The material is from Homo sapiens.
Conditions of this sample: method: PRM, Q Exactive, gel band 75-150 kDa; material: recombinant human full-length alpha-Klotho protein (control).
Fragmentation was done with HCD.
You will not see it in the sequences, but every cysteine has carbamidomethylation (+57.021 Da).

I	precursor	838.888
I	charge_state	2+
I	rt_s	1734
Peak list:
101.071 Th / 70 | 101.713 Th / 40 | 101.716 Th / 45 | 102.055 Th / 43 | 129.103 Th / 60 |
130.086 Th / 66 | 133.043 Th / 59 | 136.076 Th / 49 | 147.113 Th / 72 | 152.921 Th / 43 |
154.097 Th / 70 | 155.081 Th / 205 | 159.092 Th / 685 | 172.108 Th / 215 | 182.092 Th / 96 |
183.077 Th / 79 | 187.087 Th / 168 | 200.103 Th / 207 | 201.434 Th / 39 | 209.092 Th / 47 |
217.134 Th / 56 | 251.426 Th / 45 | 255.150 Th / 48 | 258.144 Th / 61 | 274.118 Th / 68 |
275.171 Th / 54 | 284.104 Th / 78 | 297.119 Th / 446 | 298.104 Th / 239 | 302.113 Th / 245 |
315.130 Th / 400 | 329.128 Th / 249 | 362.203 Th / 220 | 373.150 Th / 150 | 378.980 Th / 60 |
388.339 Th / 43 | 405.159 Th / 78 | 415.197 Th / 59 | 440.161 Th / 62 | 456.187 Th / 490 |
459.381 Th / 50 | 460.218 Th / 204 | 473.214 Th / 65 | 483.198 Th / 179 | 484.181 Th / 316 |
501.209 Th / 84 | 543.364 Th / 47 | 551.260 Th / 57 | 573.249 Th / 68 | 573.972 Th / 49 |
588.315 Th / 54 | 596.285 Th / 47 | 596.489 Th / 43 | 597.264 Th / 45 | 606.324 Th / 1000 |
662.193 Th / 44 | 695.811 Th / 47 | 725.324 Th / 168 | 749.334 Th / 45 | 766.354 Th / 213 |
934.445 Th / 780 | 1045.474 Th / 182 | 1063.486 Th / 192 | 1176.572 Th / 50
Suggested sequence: QADWIEPACPFSQK, almost certain, 99%
Elemental formula: C75H109N19O23S; Monoisotopic mass: 1675.7664 Da; Matched intensity: 80%; Source protein: Klotho (KL, Q9UEF7); Residues: 731-744; Organism: Homo sapiens
Fragment assignments:
147.113: y1
275.171: y2
362.203: y3
606.324: y5
766.354: y6
934.445: y8
1063.486: y9
1176.572: y10
200.103: b2
315.130: b3
501.209: b4
129.103: y1-H2O
130.086: y1-NH3
258.144: y2-NH3
588.315: y5-H2O
749.334: y6-NH3
1045.474: y9-H2O
182.092: b2-H2O
183.077: b2-NH3
297.119: b3-H2O
298.104: b3-NH3
483.198: b4-H2O
484.181: b4-NH3
596.285: b5-H2O
597.264: b5-NH3
725.324: b6-H2O
101.071: a1
172.108: a2
473.214: a4
274.118: int(DW-CO)
302.113: int(DW)
329.128: int(PAC)
373.150: int(ADW)
405.159: int(CPF)
415.197: int(DWI)
460.218: int(PFSQ)
573.249: int(PACPF)
102.055: imm E
133.043: imm C(cam)
159.092: imm W